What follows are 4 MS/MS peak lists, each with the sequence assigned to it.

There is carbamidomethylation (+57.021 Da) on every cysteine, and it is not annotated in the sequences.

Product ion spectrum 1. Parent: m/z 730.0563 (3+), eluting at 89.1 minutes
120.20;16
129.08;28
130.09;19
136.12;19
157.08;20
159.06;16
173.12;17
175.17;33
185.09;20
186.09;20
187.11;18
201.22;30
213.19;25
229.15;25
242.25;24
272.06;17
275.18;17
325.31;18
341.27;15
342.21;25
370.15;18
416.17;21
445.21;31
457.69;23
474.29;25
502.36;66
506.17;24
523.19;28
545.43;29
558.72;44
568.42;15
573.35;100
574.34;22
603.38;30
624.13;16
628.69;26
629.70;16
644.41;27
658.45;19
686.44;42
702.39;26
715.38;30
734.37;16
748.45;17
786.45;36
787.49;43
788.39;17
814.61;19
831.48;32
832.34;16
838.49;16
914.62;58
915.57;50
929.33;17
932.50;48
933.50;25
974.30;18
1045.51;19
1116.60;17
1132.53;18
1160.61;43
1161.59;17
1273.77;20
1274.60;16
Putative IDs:
* RGFLEVETPMLQTLAGGAAAR [confident, 99%]
Chemical formula: C95H158N28O29S
Calculated monoisotopic mass: 2187.1470 Da
Matched intensity: 48%
Ions assigned: immonium F = 120.20, a1 = 129.08, y1 = 175.17, y2-NH3 = 229.15, b7²⁺ = 416.17, y5 = 445.21, b4 = 474.29, y6 = 502.36, y7 = 573.35, y7 isotope = 574.34, b5 = 603.38, y8 = 686.44, b6 = 702.39, y9 = 787.49, y9 isotope = 788.39, b7 = 831.48, b7 isotope = 832.34, y18²⁺ = 914.62, b8 = 932.50, b8 isotope = 933.50, b10 = 1160.61, b10 isotope = 1161.59, b11 = 1273.77, b11 isotope = 1274.60

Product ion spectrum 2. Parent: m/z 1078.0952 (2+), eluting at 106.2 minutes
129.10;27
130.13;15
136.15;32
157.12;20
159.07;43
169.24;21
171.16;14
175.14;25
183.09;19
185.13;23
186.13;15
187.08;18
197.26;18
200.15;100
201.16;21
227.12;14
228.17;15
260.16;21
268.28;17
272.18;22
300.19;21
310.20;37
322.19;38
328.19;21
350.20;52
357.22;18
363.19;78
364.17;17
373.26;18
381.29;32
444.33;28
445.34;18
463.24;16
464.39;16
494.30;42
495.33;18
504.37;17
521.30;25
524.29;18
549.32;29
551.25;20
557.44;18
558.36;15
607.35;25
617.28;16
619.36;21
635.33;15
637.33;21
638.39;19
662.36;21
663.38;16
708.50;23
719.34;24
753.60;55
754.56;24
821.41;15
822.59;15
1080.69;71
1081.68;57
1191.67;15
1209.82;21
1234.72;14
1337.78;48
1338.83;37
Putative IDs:
* AQYWLGVGAQ[+0.9840]PTEPVLALLK [fairly confident, 95%]
Chemical formula: C102H159N23O28
Calculated monoisotopic mass: 2154.1725 Da
Matched intensity: 49%
Source protein: Small ribosomal subunit protein bS16 (rpsP, A0QV37)
Organism: Mycolicibacterium smegmatis
Ions assigned: y1-H2O = 129.10, immonium Y = 136.15, immonium W = 159.07, b2-NH3 = 183.09, b2 = 200.15, y2 = 260.16, b3 = 363.19, b3 isotope = 364.17, y3 = 373.26, y4 = 444.33, a4 = 521.30, b4 = 549.32, y5 = 557.44, b5 = 662.36, b6 = 719.34, y7 = 753.60, y7 isotope = 754.56, y10 = 1080.69, y10 isotope = 1081.68, y11-H2O = 1191.67, y11 = 1209.82, y13 = 1337.78, y13 isotope = 1338.83

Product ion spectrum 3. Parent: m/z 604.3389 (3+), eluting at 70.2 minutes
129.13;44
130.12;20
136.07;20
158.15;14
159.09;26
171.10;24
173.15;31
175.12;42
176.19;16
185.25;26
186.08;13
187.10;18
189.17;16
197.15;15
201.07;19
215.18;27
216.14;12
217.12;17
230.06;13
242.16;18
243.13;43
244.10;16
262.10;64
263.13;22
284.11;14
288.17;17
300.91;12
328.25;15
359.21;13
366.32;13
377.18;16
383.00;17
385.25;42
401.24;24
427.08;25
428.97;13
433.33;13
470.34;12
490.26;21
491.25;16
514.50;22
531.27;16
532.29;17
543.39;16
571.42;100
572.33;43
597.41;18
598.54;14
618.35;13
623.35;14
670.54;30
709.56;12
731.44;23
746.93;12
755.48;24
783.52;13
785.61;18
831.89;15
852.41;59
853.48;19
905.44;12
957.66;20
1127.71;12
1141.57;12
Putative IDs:
* KLLDQGQAGDN[+0.9840]VGLLLR [confident, 98%]
Chemical formula: C78H135N23O26
Calculated monoisotopic mass: 1809.9949 Da
Matched intensity: 28%
Source protein: Elongation factor Tu (tuf, A0QS98)
Organism: Mycolicibacterium smegmatis
Ions assigned: y1-NH3 = 158.15, y1 = 175.12, b2 = 242.16, y2 = 288.17, b6²⁺ = 328.25, y3 = 401.24, b4 = 470.34, y4 = 514.50, y5 = 571.42, y5 isotope = 572.33, y6 = 670.54, b7 = 783.52, y7 or y15²⁺ = 785.61, y9 = 957.66, b11 = 1141.57

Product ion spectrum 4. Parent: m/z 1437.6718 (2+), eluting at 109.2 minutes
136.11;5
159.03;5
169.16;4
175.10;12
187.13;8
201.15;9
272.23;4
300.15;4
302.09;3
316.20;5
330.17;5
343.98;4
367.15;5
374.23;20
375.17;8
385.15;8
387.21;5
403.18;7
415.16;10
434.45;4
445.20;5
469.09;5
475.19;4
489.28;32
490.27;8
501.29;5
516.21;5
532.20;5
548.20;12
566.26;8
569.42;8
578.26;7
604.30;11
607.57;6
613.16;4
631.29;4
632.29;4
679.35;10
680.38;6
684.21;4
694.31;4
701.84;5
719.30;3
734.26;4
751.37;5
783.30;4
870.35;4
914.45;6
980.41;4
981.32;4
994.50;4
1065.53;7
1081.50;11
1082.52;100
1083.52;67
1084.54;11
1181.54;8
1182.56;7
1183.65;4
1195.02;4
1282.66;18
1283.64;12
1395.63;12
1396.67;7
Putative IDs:
* DAESYLGEDITDAVITVPAYFN[+0.9840]DAQR [fairly confident, 85%]
* DAESYLGEDITDAVITVPAYFNDAQ[+0.9840]R [doubtful, 10%]
Localization is not certain.
Chemical formula: C126H188N30O47
Calculated monoisotopic mass: 2873.3243 Da
Matched intensity: 69%
Source protein: Chaperone protein DnaK (dnaK, A0QQC8)
Organism: Mycolicibacterium smegmatis
Ions assigned under the best match: immonium Y = 136.11, a2 = 159.03, b2-H2O = 169.16, y1 = 175.10, b2 = 187.13, b3 = 316.20, y3 = 374.23, b4-H2O = 385.15, b4 = 403.18, y4 = 489.28, y4 isotope = 490.27, b5-H2O = 548.20, b5 = 566.26, y5 = 604.30, b6 = 679.35, b6 isotope = 680.38, b7-NH3 = 719.30, y6-NH3 = 734.26, y6 = 751.37, y7 = 914.45, b9 = 980.41, y9 = 1082.52, y9 isotope = 1083.52, y10 = 1181.54, y10 isotope = 1182.56, y11 = 1282.66, y11 isotope = 1283.64, y12 = 1395.63, y12 isotope = 1396.67

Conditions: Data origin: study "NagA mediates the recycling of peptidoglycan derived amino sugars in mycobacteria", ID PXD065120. Species sampled: Mycolicibacterium smegmatis. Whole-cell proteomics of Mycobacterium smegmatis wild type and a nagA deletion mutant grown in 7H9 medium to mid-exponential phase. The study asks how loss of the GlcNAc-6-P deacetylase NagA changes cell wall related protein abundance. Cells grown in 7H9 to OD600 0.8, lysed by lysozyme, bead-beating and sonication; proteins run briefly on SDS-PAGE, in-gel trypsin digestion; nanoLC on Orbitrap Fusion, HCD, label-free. The peptides come from proteins digested with trypsin. Instrument for these spectra: Orbitrap Fusion. Fragment m/z values are accurate only to about 0.5.